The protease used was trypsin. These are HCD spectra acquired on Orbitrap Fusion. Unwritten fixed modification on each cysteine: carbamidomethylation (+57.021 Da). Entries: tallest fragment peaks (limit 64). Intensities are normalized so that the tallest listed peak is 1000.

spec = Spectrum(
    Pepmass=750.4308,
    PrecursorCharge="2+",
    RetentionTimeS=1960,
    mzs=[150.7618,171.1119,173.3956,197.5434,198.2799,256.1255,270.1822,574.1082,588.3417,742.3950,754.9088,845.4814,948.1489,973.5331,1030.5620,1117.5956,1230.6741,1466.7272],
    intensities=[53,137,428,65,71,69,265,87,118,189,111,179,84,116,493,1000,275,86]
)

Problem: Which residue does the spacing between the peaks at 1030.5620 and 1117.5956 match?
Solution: Gap: 87.0336 | Match: serine (S) | Residue mass: 87.0320

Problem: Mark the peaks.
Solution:
m/z 588.3417: y_6
m/z 845.4814: y_9
m/z 973.5331: y_11
m/z 1030.5620: y_12
m/z 1117.5956: y_13
m/z 1230.6741: y_14
m/z 171.1119: b_2
m/z 270.1822: b_3
m/z 742.3950: b_9

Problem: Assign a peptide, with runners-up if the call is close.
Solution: VAVISGGASGLGLATAR - almost certain, 99%

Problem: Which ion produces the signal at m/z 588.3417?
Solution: The peak at m/z 588.3417 is y_6: the last 6 residues (GLATAR), charge 1+.

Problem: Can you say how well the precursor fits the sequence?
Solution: The m/z calculates to 750.4306, so the error is +0.2 ppm.

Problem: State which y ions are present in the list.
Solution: y6, y9, y11, y12, y13 and y14.

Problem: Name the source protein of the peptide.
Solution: 3-oxoacyl-[acyl-carrier-protein] reductase FabG (fabG1, A0A0D8FXX1), residues 7 to 23.